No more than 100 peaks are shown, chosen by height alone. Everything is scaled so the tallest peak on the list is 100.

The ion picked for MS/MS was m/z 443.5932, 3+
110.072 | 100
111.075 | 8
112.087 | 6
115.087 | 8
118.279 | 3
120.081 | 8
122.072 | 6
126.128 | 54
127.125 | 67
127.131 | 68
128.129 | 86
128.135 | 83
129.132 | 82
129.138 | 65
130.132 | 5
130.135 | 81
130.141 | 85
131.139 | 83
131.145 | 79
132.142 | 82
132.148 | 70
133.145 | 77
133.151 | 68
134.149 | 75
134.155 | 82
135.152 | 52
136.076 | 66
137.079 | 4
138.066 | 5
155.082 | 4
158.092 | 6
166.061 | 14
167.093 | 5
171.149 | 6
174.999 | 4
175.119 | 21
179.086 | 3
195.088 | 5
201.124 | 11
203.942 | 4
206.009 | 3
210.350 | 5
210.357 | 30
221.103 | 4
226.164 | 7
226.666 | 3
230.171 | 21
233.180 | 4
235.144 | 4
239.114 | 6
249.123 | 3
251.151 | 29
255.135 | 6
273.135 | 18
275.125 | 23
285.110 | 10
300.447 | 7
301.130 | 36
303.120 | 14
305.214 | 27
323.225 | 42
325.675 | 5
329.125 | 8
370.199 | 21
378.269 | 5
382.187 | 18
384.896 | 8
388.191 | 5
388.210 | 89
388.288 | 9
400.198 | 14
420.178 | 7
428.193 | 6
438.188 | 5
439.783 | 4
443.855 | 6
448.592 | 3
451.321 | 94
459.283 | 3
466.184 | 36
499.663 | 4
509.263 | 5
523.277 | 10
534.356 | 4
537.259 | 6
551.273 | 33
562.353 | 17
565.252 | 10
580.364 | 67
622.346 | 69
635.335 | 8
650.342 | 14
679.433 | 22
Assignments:
- 110.072: Imm-H
- 111.075: Imm-H M+1
- 126.128: tag reporter
- 127.125: tag reporter
- 127.131: tag reporter
- 128.129: tag reporter
- 128.135: tag reporter
- 129.132: tag reporter
- 129.138: tag reporter
- 130.132: tag reporter
- 130.135: tag reporter
- 130.141: tag reporter
- 131.139: tag reporter
- 131.145: tag reporter
- 132.142: tag reporter
- 132.148: tag reporter
- 133.145: tag reporter
- 133.151: tag reporter
- 134.149: tag reporter
- 134.155: tag reporter
- 135.152: tag reporter
- 136.076: Imm-Y
- 137.079: Imm-Y M+1
- 226.164: y1++
- 226.666: y1++ M+1
- 251.151: b2
- 273.135: int(HY-CO)
- 275.125: int(HH)
- 301.130: int(HY)
- 305.214: intact tag
- 325.675: b5++
- 370.199: b3-H2O
- 388.210: b3
- 400.198: int(HYV)
- 438.188: int(HHY)
- 451.321: y1
- 523.277: a4
- 537.259: int(HHYV)
- 551.273: b4
- 562.353: y2-H2O
- 580.364: y2
- 622.346: a5
- 650.342: b5
- 679.433: y3
Best match: IHHYVVEK[+304.2071]
Match confidence: 0.99
Alternative assignments: none
Molecular formula: C56[13C]7H98N14[15N]2O15
Error: +0.3 ppm
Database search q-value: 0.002
From protein: Titin (TTN, Q8WZ42)
Protein positions: 29407-29414
Observed mass: 1327.758 Da

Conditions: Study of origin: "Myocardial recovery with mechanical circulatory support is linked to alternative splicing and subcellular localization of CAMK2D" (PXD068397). The sample was taken from Homo sapiens. Digested with trypsin. The experiment used Q Exactive HF-X as its mass spectrometer. Fragment peaks have been charge-reduced to 1+ wherever their charge could be determined.